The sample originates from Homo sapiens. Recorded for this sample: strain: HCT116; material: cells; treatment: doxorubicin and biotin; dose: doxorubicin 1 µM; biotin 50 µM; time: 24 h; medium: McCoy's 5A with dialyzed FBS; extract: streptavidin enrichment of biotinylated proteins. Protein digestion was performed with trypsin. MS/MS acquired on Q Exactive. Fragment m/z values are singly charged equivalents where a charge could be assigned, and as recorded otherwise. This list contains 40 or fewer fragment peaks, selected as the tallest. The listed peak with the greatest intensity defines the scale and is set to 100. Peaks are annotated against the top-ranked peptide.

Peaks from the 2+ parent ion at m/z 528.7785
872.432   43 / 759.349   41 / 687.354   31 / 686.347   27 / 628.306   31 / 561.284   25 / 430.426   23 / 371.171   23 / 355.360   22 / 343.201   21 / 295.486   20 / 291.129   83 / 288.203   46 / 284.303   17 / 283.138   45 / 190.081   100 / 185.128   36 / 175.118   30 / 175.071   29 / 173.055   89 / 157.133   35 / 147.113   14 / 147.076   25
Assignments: 147.11 [y1 +K], 628.31 [y5], 759.35 [y6 +M], 872.43 [y7 +L], 185.13 [b2 +AL], 371.17 [y6-H2O(2+)], 157.13 [a2]
Peptide matches: {"ALLMQDTHK": "almost certain"}
Precursor error: -0.9 ppm
Bond coverage: 4 of 8
From protein: Bifunctional 3'-phosphoadenosine 5'-phosphosulfate synthase 1 (PAPSS1, O43252)
Protein positions: 429-437
Taxon: Homo sapiens
Neutral mass: 1055.542 Da